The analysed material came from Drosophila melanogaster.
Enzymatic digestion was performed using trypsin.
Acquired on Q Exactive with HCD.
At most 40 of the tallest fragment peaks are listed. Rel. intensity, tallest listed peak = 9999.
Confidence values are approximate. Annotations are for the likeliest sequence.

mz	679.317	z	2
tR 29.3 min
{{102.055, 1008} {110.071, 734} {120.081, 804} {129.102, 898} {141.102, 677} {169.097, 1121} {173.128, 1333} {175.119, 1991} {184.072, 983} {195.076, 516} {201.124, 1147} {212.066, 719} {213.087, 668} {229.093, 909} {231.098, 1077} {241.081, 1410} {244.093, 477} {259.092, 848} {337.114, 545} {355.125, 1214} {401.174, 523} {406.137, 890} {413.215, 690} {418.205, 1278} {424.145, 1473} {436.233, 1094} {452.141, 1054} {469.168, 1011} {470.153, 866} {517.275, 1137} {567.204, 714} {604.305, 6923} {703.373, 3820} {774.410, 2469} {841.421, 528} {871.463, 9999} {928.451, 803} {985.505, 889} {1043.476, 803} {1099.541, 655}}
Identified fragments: y8 871.463 | y5 604.305 | y6 703.373 | y7 774.410 | y1 175.119 | b2-H2O 241.081 | y3 418.205 | b3-H2O 355.125 | y4 517.275 | int PA 169.097 | y8²⁺ 436.233 | a2 231.098 | b4-H2O 469.168 | a1 102.055 | int NN 229.093 | y9 985.505 | b4-NH3 470.153 | b2 259.092 | b5-NH3 567.204 | int PA-CO 141.102 | y10 1099.541 | y3-NH3 401.174 | int EN 244.093
Peptide matches:
* EENNPAVSVNER (0.90)
Mods: none; Bonds covered: 9 of 11; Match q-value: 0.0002; Precursor neutral mass: 1356.619 Da